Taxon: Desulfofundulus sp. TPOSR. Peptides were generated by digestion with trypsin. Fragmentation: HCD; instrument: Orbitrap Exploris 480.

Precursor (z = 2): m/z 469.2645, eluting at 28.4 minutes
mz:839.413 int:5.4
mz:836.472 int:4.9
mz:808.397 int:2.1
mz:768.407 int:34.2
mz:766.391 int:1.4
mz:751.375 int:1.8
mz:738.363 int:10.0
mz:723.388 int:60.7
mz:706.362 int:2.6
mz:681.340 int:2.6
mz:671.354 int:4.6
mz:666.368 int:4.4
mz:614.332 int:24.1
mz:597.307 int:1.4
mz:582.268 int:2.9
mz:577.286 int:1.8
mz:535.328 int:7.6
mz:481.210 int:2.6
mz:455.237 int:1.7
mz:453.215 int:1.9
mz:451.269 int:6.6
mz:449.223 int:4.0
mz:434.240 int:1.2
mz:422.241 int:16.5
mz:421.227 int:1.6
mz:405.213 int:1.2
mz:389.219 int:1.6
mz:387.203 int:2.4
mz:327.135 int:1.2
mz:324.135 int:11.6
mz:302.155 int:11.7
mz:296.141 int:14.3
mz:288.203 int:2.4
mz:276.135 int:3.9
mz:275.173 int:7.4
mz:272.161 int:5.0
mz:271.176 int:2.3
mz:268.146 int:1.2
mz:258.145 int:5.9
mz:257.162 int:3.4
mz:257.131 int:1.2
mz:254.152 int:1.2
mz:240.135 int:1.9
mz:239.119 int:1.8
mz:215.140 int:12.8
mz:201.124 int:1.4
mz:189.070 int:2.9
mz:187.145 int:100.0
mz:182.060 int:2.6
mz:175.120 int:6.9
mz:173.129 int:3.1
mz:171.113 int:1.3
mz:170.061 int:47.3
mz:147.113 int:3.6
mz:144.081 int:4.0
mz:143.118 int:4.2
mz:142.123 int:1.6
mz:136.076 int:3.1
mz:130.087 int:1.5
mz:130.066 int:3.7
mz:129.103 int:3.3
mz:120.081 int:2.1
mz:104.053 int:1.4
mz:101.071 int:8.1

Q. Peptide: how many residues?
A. Peptide length = 8 residues.

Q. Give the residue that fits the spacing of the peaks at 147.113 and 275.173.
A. Subtraction gives 128.060, which matches the residue mass of glutamine (Q) (128.059).

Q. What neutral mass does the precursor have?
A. Applying (m/z − 1.00728) × 2 yields 936.514 Da.

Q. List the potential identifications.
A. TLGMIFQK
Reliability: 0.99

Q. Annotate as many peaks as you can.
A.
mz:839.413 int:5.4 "?"
mz:836.472 int:4.9 "y7"
mz:808.397 int:2.1 "?"
mz:768.407 int:34.2 "?"
mz:766.391 int:1.4 "?"
mz:751.375 int:1.8 "?"
mz:738.363 int:10.0 "?"
mz:723.388 int:60.7 "y6"
mz:706.362 int:2.6 "y6-NH3"
mz:681.340 int:2.6 "?"
mz:671.354 int:4.6 "?"
mz:666.368 int:4.4 "y5"
mz:614.332 int:24.1 "?"
mz:597.307 int:1.4 "?"
mz:582.268 int:2.9 "?"
mz:577.286 int:1.8 "?"
mz:535.328 int:7.6 "y4"
mz:481.210 int:2.6 "?"
mz:455.237 int:1.7 "?"
mz:453.215 int:1.9 "?"
mz:451.269 int:6.6 "?"
mz:449.223 int:4.0 "GMIF internal"
mz:434.240 int:1.2 "?"
mz:422.241 int:16.5 "y3"
mz:421.227 int:1.6 "?"
mz:405.213 int:1.2 "y3-NH3"
mz:389.219 int:1.6 "IFQ internal"
mz:387.203 int:2.4 "?"
mz:327.135 int:1.2 "?"
mz:324.135 int:11.6 "?"
mz:302.155 int:11.7 "LGM internal"
mz:296.141 int:14.3 "?"
mz:288.203 int:2.4 "?"
mz:276.135 int:3.9 "FQ internal"
mz:275.173 int:7.4 "y2"
mz:272.161 int:5.0 "b3"
mz:271.176 int:2.3 "?"
mz:268.146 int:1.2 "?"
mz:258.145 int:5.9 "y2-NH3"
mz:257.162 int:3.4 "y2-H2O"
mz:257.131 int:1.2 "?"
mz:254.152 int:1.2 "b3-H2O"
mz:240.135 int:1.9 "?"
mz:239.119 int:1.8 "?"
mz:215.140 int:12.8 "b2"
mz:201.124 int:1.4 "?"
mz:189.070 int:2.9 "GM internal"
mz:187.145 int:100.0 "a2"
mz:182.060 int:2.6 "?"
mz:175.120 int:6.9 "?"
mz:173.129 int:3.1 "?"
mz:171.113 int:1.3 "LG internal"
mz:170.061 int:47.3 "?"
mz:147.113 int:3.6 "y1"
mz:144.081 int:4.0 "?"
mz:143.118 int:4.2 "LG-CO internal"
mz:142.123 int:1.6 "?"
mz:136.076 int:3.1 "?"
mz:130.087 int:1.5 "y1-NH3"
mz:130.066 int:3.7 "?"
mz:129.103 int:3.3 "y1-H2O"
mz:120.081 int:2.1 "imm(F)"
mz:104.053 int:1.4 "imm(M)"
mz:101.071 int:8.1 "imm(Q)"